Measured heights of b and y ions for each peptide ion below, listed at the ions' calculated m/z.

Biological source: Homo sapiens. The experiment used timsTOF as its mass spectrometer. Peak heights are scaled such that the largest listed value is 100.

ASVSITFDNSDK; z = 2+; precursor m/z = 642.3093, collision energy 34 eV
  (345.177, 92) <b4>
  (463.215, 98) <y4>
  (725.310, 98) <y6>
  (826.358, 41) <y7>
  (939.442, 88) <y8>
  (1026.474, 100) <y9>

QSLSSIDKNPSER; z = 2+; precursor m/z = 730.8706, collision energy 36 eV
  (216.098, 62) <b2>
  (329.182, 40) <b3>
  (488.246, 72) <y4>
  (602.289, 59) <y5>
  (730.384, 72) <y6>
  (731.357, 100) <b7>
  (845.411, 48) <y7>
  (958.495, 39) <y8>

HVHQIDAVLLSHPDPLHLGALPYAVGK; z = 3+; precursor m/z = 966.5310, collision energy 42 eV
  (303.203, 46) <y3>
  (374.194, 99) <b3>
  (374.240, 100) <y4>
  (502.252, 77) <b4>
  (537.303, 55) <y5>
  (634.356, 58) <y6>
  (668.393, 61) <y13++>
  (675.867, 60) <b12++>
  (730.363, 99) <b6>
  (747.440, 38) <y7>
  (774.433, 59) <y15++>
  (875.499, 91) <y9>
  (900.469, 35) <b8>
  (988.583, 42) <y10>
  (1125.641, 60) <y11>
  (1132.619, 32) <b21++>
  (1142.128, 61) <y22++>
  (1198.670, 63) <y23++>
  (1298.195, 71) <b24++>
  (1335.778, 54) <y13>

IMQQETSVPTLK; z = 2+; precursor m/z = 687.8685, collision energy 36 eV
  (373.190, 27) <b3>
  (458.297, 100) <y4>
  (501.249, 30) <b4>
  (557.366, 53) <y5>
  (630.292, 18) <b5>
  (644.398, 34) <y6>
  (745.445, 31) <y7>
  (818.371, 24) <b7>
  (874.488, 63) <y8>
  (1002.547, 38) <y9>
  (1130.605, 10) <y10>
  (1261.646, 5) <y11>

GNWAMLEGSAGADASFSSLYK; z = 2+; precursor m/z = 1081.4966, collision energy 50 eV
  (429.188, 44) <b4>
  (510.292, 42) <y4>
  (673.313, 61) <b6>
  (744.393, 100) <y6>
  (802.355, 45) <b7>
  (1074.467, 43) <b11>
  (1145.547, 42) <y11>

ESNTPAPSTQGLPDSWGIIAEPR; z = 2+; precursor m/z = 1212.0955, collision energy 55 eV
  (272.172, 91) <y2>
  (331.125, 77) <b3>
  (401.214, 88) <y3>
  (432.173, 83) <b4>
  (472.251, 39) <y4>
  (529.225, 81) <b5>
  (585.336, 56) <y5>
  (600.262, 100) <b6>
  (697.315, 54) <b7>
  (698.420, 19) <y6>
  (755.441, 73) <y7>
  (784.347, 48) <b8>
  (885.395, 34) <b9>
  (941.520, 46) <y8>
  (1013.453, 7) <b10>
  (1028.552, 48) <y9>
  (1070.475, 20) <b11>
  (1143.579, 38) <y10>
  (1183.559, 58) <b12>
  (1240.632, 73) <y11>
  (1353.716, 7) <y12>
  (1395.639, 7) <b14>
  (1482.671, 43) <b15>

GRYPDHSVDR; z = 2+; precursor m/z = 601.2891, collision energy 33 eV
  (290.146, 19) <y2>
  (377.193, 22) <b3>
  (389.214, 18) <y3>
  (476.246, 10) <y4>
  (589.273, 100) <b5>
  (613.305, 78) <y5>
  (726.332, 10) <b6>
  (728.332, 23) <y6>
  (813.364, 12) <b7>
  (825.385, 27) <y7>
  (912.432, 14) <b8>
  (988.448, 35) <y8>
  (1027.459, 12) <b9>

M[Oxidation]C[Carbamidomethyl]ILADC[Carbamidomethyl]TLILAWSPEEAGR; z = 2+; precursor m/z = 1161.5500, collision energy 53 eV
  (605.279, 100) <b5>
  (658.315, 65) <y6>
  (745.348, 57) <y7>
  (1002.464, 39) <y9>
  (1115.548, 28) <y10>

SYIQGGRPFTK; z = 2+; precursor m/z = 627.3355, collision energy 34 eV
  (251.103, 47) <b2>
  (364.187, 34) <b3>
  (492.282, 41) <y4>
  (606.288, 36) <b6>
  (705.404, 14) <y6>
  (762.389, 34) <b7>
  (762.426, 100) <y7>
  (859.442, 45) <b8>
  (890.484, 51) <y8>
  (1003.568, 27) <y9>
  (1006.510, 64) <b9>
  (1107.558, 41) <b10>
  (1166.632, 23) <y10>

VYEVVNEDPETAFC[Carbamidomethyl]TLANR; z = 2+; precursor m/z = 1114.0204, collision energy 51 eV
  (289.162, 69) <y2>
  (360.199, 47) <y3>
  (392.182, 100) <b3>
  (491.250, 79) <b4>
  (590.318, 68) <b5>
  (704.361, 17) <b6>
  (734.361, 44) <y6>
  (833.404, 74) <b7>
  (881.430, 52) <y7>
  (948.431, 28) <b8>
  (1053.515, 34) <y9>
  (1174.526, 39) <b10>
  (1182.557, 53) <y10>
  (1279.610, 42) <y11>
  (1394.637, 53) <y12>

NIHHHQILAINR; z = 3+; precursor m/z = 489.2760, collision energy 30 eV
  (289.162, 33) <y2>
  (365.193, 28) <b3>
  (384.188, 48) <b6++>
  (402.246, 28) <y3>
  (473.283, 60) <y4>
  (482.788, 48) <y8++>
  (497.272, 27) <b8++>
  (502.252, 25) <b4>
  (551.317, 21) <y9++>
  (586.367, 100) <y5>
  (619.847, 35) <y10++>
  (639.311, 36) <b5>
  (699.451, 49) <y6>
  (827.510, 30) <y7>
  (880.454, 32) <b7>
  (964.569, 18) <y8>

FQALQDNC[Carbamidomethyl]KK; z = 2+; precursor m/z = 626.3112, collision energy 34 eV
  (347.171, 41) <b3>
  (549.281, 38) <y4>
  (664.308, 52) <y5>
  (792.367, 68) <y6>
  (905.451, 100) <y7>
  (976.488, 37) <y8>